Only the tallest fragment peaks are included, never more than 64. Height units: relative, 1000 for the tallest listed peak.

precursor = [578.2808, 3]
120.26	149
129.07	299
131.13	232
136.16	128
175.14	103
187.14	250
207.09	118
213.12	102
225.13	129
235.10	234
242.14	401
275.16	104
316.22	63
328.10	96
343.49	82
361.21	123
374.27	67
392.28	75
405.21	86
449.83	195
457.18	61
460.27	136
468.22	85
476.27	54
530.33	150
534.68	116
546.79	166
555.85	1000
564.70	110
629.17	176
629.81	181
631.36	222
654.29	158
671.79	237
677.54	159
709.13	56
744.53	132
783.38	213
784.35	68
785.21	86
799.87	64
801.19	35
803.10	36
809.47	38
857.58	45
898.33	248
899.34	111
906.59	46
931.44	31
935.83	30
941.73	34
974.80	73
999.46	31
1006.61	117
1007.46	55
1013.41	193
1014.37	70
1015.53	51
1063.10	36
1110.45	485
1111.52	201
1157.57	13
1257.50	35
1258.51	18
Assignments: 555.85 = y10 2+, 1110.45 = y10, 242.14 = b2, 898.33 = y8, 783.38 = y7, 1111.52 = y10 isotope, 449.83 = y8 2+, 1013.41 = y9, 629.17 = y11 2+, 546.79 = y10-H2O 2+, 654.29 = y6, 460.27 = y4, 225.13 = b2-NH3, 136.16 = Y immonium, 361.21 = y3, 899.34 = y8 isotope, 175.14 = y1, 405.21 = b3, 392.28 = y7 2+, 1014.37 = y9 isotope, 784.35 = y7 isotope, 476.27 = b4, 1257.50 = y11, 1258.51 = y11 isotope
Proposed peptide: IQYAFPDN(+0.98)EGHVSVR - near certain
PTMs: deamidation on N8
Formula: C77H113N21O25
Explained intensity: 53%
Cleavages seen: 11 of 14
Neutral mass: 1731.821 Da
Residues whose order the peaks leave open: I1-Q2, G10-H11, S13-V14

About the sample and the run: Digestion enzyme: trypsin. Spectra were acquired by HCD fragmentation; the instrument was Orbitrap Fusion. Fragment m/z values are accurate only to about 0.5.